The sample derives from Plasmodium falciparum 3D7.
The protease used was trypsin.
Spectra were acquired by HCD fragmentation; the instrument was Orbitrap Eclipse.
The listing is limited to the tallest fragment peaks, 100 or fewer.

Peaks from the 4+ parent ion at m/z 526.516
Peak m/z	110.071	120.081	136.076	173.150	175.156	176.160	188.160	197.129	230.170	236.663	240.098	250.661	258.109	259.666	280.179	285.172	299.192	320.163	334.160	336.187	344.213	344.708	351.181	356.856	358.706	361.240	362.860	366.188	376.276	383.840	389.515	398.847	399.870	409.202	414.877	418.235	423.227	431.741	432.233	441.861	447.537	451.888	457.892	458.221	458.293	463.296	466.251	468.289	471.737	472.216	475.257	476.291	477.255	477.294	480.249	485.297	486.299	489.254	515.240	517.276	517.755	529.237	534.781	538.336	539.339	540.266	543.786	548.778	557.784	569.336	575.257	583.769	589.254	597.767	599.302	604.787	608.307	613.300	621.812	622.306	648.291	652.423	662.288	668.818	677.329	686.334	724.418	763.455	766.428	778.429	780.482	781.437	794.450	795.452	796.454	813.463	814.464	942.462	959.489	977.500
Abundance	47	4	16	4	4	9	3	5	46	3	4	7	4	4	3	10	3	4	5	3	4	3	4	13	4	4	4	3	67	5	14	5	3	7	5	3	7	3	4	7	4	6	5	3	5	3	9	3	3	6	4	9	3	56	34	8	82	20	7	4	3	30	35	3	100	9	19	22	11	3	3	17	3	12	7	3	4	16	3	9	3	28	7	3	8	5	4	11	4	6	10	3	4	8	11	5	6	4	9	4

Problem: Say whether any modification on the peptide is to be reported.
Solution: Yes. To be listed: a TMT 6/10/11-plex tag on the N-terminus, phosphorylation on S3 and a TMT 6/10/11-plex tag on K12.

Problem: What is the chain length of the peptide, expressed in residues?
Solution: Peptide length = 12 residues.

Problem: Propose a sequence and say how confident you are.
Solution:
#1 [+229.1629]-NRS[+79.9663]FENHEQIYK[+229.1629]: 99%

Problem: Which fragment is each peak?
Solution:
- immonium H, 110.071
- immonium F, 120.081
- immonium Y, 136.076
- whole tag, 230.170
- internal-EQ-H2O, 240.098
- b2 2+, 250.661
- internal-EQ, 258.109
- b3-H3PO4 2+, 285.172
- b3 2+, 334.160
- b1, 344.213
- b4-H3PO4 2+, 358.706
- y1, 376.276
- b7 3+, 398.847
- b5-H3PO4 2+, 423.227
- b8 3+, 441.861
- b5 2+, 472.216
- b6-H3PO4 2+, 480.249
- b6 2+, 529.237
- y2, 539.339
- b7-H3PO4 2+, 548.778
- b3-H3PO4, 569.336
- b7-NH3 2+, 589.254
- b7 2+, 597.767
- b8-H3PO4 2+, 613.300
- y3, 652.423
- b8 2+, 662.288
- b9-H3PO4 2+, 677.329
- y4-NH3, 763.455
- y4, 780.482
- b6-H3PO4, 959.489

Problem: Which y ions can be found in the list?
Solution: y1, y2, y3 and y4.

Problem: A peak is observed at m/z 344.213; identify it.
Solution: Peak at m/z 344.213, assigned b1: the first residue (N), charge 1+.

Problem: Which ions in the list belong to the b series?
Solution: b1, b2, b3, b5, b6, b7 and b8.